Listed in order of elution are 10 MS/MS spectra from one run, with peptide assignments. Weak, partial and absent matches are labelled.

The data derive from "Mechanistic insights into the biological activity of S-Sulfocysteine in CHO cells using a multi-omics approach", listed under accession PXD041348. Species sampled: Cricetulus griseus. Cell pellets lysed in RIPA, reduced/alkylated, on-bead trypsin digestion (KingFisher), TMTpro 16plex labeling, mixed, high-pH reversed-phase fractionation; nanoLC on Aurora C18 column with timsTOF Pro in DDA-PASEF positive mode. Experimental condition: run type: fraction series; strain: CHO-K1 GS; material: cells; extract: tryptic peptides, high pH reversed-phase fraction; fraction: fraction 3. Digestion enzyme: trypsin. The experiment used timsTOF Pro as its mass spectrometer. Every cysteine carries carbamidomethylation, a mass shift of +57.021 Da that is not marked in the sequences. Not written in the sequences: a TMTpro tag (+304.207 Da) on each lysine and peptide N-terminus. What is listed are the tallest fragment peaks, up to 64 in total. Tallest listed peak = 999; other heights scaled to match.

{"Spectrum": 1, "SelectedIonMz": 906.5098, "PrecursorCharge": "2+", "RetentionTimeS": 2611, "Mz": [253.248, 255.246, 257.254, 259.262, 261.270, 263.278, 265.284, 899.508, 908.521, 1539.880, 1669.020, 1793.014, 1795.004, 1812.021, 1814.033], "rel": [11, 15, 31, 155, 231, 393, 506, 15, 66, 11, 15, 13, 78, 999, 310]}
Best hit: none found
Observed mass: 1811.005 Da

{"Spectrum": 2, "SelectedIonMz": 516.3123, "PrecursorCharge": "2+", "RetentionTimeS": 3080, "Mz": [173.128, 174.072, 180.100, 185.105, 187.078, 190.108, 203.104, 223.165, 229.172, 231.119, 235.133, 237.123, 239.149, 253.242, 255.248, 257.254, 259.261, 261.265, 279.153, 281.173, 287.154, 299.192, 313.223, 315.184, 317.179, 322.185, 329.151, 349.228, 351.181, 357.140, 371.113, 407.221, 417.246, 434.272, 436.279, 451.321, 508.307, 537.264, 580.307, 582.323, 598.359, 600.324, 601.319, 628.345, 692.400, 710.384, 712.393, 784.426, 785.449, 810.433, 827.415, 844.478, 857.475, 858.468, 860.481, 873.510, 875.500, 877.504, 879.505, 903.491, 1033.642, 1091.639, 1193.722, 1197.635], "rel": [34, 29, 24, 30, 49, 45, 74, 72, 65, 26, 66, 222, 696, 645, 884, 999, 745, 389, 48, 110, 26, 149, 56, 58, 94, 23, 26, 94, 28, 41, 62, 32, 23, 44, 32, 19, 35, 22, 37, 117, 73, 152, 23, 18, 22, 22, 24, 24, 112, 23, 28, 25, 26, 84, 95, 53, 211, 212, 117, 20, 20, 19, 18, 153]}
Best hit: none found
Observed mass: 1030.610 Da

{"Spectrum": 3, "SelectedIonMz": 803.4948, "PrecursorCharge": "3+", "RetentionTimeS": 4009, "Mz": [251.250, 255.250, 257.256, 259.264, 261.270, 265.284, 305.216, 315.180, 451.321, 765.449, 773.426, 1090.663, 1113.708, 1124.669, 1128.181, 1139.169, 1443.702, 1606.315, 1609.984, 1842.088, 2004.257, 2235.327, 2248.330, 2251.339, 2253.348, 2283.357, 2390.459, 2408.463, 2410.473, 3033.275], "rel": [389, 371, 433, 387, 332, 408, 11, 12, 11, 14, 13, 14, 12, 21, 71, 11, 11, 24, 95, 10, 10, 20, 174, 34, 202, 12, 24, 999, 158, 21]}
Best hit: none found
Observed mass: 2407.463 Da

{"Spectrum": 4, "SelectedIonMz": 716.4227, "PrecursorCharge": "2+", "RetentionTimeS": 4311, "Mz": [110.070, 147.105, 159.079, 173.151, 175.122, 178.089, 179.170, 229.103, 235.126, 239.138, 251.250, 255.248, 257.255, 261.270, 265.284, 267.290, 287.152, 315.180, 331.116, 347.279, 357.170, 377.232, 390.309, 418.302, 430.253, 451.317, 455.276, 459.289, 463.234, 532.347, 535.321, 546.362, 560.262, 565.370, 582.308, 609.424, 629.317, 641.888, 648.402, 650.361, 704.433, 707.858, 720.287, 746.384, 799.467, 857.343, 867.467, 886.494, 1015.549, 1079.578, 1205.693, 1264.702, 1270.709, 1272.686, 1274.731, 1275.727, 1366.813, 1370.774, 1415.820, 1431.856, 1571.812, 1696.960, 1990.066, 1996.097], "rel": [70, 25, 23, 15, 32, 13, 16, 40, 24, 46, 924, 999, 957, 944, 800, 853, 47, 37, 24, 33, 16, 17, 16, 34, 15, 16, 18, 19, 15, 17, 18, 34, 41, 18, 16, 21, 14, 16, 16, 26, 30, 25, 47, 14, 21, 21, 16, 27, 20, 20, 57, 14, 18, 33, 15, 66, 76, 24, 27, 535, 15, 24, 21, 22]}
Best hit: IQSAYNK [likely, 80%]
Observed mass: 1430.831 Da
Labelled peaks:
451.317	y1
565.370	y2
799.467	y4
886.494	y5
418.302	b1
546.362	b2
704.433	b4
390.309	a1
1431.856	precursor

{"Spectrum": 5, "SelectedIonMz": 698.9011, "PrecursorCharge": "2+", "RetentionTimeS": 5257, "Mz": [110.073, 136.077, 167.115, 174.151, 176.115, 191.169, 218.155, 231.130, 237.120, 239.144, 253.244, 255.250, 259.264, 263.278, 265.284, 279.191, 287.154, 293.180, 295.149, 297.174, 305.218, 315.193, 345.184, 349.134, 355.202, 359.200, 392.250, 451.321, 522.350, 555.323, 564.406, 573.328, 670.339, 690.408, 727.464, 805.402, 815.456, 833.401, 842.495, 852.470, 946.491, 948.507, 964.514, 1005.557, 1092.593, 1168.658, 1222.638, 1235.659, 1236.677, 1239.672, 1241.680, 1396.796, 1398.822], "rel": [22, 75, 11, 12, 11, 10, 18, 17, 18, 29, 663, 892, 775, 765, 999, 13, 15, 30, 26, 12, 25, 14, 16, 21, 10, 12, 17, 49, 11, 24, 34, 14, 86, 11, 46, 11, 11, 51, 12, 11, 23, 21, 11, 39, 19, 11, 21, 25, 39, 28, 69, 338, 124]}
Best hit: no peptide assigned
Observed mass: 1395.788 Da

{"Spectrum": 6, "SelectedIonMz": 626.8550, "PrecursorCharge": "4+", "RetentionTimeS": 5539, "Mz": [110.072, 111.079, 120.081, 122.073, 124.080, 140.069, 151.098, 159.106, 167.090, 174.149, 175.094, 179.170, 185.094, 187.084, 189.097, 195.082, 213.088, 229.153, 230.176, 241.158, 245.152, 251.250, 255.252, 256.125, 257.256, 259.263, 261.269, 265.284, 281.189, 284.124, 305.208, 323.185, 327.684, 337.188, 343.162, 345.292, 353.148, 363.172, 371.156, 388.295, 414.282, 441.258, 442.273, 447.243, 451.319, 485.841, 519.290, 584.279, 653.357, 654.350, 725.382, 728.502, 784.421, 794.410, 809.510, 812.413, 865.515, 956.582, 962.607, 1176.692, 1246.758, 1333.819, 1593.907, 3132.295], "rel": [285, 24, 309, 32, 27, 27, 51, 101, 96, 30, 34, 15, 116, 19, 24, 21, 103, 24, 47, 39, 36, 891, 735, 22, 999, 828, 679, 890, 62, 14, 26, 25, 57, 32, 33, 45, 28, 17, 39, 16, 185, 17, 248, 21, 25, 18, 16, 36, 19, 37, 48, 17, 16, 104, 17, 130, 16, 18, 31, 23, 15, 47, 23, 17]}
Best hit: none found
Observed mass: 2503.391 Da

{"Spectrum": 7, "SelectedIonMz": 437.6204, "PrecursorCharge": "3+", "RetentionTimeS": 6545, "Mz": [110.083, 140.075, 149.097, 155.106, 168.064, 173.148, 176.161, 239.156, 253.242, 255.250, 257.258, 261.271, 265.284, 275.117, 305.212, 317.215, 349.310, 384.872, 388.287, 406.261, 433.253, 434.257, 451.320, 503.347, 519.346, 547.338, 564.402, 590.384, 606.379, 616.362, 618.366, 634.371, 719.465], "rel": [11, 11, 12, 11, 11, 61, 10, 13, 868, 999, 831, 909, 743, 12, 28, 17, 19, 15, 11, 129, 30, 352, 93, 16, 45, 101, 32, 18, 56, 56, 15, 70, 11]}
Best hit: no peptide assigned
Observed mass: 1309.839 Da

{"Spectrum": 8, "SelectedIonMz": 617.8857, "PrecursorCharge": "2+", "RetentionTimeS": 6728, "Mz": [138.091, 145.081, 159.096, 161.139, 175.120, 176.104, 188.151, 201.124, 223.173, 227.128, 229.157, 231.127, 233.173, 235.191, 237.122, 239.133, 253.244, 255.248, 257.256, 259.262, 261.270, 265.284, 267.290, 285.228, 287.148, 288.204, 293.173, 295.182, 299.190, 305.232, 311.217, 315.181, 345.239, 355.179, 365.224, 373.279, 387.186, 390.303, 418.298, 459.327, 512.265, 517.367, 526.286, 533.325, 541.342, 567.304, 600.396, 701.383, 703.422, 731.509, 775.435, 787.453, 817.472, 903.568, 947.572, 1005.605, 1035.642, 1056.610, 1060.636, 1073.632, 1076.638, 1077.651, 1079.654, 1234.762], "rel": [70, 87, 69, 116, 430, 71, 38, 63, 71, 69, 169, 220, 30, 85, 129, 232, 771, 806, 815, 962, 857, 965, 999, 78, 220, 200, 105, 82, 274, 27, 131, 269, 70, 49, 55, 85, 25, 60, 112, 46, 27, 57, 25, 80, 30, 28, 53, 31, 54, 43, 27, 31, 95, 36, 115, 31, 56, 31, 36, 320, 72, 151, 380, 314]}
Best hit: IVTITDLR [toss-up, 60%]
Observed mass: 1233.757 Da
Labelled peaks:
175.120	y1
288.204	y2
817.472	y7
418.298	b1
517.367	b2
731.509	b4
947.572	b6
701.383	y6-NH3
600.396	b3-H2O
390.303	a1
1234.762	precursor

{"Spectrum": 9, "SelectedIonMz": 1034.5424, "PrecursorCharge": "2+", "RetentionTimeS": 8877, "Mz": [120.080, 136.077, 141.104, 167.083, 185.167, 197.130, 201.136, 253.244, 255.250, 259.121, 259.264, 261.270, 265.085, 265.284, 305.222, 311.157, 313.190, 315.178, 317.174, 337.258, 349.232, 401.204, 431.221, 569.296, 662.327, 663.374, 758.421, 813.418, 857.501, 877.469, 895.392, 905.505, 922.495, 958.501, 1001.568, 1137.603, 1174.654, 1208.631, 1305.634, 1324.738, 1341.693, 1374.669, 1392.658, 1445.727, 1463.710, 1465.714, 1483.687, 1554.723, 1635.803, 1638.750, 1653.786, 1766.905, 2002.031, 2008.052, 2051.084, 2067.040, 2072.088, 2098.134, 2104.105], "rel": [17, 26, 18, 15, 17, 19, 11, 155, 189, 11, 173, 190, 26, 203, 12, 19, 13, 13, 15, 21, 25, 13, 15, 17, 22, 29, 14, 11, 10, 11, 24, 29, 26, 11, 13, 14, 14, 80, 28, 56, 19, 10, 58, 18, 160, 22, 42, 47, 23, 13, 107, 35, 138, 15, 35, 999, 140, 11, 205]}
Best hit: no reliable match
Observed mass: 2067.070 Da

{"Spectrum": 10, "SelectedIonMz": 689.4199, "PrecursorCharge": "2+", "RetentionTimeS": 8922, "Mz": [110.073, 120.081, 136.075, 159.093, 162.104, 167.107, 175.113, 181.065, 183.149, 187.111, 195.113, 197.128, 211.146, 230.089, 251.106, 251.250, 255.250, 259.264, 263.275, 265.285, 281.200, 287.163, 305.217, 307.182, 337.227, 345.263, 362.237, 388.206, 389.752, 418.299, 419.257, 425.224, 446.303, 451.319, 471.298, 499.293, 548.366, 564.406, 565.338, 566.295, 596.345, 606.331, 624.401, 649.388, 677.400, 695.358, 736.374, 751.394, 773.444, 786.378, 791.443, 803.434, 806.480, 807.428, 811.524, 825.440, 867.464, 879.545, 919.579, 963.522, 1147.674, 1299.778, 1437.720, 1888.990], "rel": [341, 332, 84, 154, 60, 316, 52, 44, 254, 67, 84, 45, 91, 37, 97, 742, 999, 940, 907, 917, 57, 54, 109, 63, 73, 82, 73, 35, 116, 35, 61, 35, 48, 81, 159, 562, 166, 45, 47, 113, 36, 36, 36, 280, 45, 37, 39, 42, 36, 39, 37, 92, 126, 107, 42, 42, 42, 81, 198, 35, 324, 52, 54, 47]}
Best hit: unknown
Observed mass: 1376.825 Da